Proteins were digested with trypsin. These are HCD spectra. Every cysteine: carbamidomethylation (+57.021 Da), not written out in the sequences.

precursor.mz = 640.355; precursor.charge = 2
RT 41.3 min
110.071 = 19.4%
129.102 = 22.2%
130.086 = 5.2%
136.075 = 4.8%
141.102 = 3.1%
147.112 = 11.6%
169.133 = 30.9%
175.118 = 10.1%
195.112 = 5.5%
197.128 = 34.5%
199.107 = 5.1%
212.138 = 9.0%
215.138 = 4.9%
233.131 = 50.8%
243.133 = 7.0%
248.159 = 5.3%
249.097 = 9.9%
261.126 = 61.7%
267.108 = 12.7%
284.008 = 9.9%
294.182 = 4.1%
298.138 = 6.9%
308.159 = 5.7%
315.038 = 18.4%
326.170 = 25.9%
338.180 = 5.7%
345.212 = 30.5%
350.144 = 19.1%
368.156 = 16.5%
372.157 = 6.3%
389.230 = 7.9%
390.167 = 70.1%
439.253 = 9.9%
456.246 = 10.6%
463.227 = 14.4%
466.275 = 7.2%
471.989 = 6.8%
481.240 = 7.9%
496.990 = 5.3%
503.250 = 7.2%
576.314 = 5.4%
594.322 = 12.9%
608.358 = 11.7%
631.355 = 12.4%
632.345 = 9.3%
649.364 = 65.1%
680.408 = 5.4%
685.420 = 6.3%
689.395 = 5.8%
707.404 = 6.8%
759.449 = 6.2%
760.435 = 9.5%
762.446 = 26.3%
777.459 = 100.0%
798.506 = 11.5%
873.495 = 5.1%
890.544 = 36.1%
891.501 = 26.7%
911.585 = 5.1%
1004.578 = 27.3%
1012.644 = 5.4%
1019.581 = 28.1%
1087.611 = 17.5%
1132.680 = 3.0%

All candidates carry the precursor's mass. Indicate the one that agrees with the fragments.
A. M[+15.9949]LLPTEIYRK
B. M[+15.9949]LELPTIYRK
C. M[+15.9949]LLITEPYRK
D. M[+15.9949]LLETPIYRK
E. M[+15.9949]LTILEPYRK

Answer: B, M[+15.9949]LELPTIYRK. Matched b and y ions per candidate: 5 for A, 11 for B, 5 for C, 8 for D and 5 for E.

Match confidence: 0.99
Ions assigned:
129.102 → y_1-H2O
130.086 → y_1-NH3
136.075 → immonium Y
147.112 → y_1
197.128 → b_2-CH4SO
199.107 → int PT
215.138 → int TI
233.131 → a_2
243.133 → int LE
261.126 → b_2
326.170 → b_3-CH4SO
372.157 → b_3-H2O
389.230 → y_6^2+
390.167 → b_3
439.253 → b_4-CH4SO
466.275 → y_3
503.250 → b_4
608.358 → prec-CH4SO^2+
631.355 → prec-H2O^2+
680.408 → y_5
759.449 → y_6-H2O
760.435 → y_6-NH3
777.459 → y_6
890.544 → y_7
1019.581 → y_8
1132.680 → y_9